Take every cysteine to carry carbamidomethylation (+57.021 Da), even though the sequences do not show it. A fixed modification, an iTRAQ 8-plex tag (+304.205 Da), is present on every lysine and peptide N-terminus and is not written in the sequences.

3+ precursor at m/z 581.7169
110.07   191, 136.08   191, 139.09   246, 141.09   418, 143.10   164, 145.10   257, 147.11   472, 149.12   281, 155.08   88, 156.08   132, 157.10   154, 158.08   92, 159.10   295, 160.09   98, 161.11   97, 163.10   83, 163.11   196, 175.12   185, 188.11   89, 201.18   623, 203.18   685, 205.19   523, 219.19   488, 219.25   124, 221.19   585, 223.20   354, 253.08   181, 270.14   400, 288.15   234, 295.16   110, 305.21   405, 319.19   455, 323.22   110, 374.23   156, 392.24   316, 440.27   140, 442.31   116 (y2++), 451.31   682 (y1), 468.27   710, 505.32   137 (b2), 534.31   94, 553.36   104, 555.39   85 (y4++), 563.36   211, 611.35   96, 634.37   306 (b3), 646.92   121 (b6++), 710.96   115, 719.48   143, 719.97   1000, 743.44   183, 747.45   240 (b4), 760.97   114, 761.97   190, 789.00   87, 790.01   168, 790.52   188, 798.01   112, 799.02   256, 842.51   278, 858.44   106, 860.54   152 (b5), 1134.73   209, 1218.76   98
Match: LSELIKK
Reliability: probable
Chemical formula: C59[13C]21H143N18[15N]3O20; Calculated mass: 1742.1434 Da; Precursor mass error: -8.3 ppm; Intensity explained: 12%; Cleavages seen: 5 of 6; From protein: Uncharacterized protein (C7M84_008032, A0A3R7P2E9); Protein positions: 522-528; Organism: Penaeus vannamei; Observed mass: 1742.129 Da; Order not fixed by the main ion series: L1-S2

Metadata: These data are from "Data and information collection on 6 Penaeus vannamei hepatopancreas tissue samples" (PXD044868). The sample analysed here came from Penaeus vannamei. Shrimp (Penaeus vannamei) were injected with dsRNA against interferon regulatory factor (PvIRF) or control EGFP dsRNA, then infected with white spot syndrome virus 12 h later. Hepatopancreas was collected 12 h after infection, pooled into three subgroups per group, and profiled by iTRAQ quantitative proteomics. Conditions of this sample: material: hepatopancreas; treatment: white spot syndrome virus infection; time: 12 h post infection. The protease here was trypsin. Recorded on Q Exactive HF.